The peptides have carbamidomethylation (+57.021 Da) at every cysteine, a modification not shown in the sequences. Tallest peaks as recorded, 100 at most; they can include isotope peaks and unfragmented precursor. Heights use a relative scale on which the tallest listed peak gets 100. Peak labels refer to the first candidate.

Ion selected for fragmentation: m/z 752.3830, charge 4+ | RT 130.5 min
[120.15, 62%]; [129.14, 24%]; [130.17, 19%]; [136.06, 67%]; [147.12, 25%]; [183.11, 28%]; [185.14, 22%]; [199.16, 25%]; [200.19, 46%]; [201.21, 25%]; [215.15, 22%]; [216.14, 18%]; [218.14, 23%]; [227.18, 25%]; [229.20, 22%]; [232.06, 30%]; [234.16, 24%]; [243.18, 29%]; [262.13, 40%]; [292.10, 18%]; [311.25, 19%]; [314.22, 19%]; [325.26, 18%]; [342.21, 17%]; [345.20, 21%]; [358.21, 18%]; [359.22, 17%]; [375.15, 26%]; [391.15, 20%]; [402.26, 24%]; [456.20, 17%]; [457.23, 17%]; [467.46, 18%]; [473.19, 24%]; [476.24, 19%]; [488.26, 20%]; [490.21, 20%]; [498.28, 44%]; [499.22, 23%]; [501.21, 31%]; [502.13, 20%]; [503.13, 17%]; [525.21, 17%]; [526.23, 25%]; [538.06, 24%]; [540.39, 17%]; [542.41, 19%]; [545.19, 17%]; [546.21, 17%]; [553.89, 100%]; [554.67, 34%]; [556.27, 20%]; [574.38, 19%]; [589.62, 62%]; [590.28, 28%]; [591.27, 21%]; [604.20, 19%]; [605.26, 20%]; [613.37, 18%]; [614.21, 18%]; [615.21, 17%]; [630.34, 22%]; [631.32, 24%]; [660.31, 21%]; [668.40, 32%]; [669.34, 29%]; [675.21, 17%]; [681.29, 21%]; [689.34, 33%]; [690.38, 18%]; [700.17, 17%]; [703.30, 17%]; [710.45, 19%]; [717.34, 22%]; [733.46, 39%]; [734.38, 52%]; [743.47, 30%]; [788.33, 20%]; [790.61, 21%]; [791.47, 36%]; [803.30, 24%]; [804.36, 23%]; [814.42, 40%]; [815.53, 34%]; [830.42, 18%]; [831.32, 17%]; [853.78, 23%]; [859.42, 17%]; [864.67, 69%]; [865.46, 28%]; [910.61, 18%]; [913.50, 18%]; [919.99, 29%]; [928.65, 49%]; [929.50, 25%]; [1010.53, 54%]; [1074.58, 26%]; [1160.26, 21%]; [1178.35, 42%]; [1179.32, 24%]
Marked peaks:
136.06 → immonium Y
120.15 → immonium F
1010.53 → y17(2+)
734.38 → y13(2+)
200.19 → b2
791.47 → y14(2+)
689.34 → b6
183.11 → b2-NH3
590.28 → b5
1074.58 → y18(2+)
147.12 → y1
234.16 → y2
129.14 → y1-H2O
345.20 → y3-H2O or b6(2+)
788.33 → b7
710.45 → y6
476.24 → y4
314.22 → b3
690.38 → b6 iso1
859.42 → b8
Peptide: AQNFEVVAQYQFDFGLRPSVAYLQ(deam)SK
Confidence in the match: 0.90
Precursor mass error: +3.5 ppm
Intensity explained: 24%
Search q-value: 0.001

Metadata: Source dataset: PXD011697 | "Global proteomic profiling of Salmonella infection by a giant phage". Sample species: Salmonella phage SPN3US. Conditions of this sample: material: cells; medium: M9CA medium with glucose. Protein digestion was performed with trypsin. MS instrument: Orbitrap Fusion Lumos. MS2 resolution: low (0.5 m/z tolerance).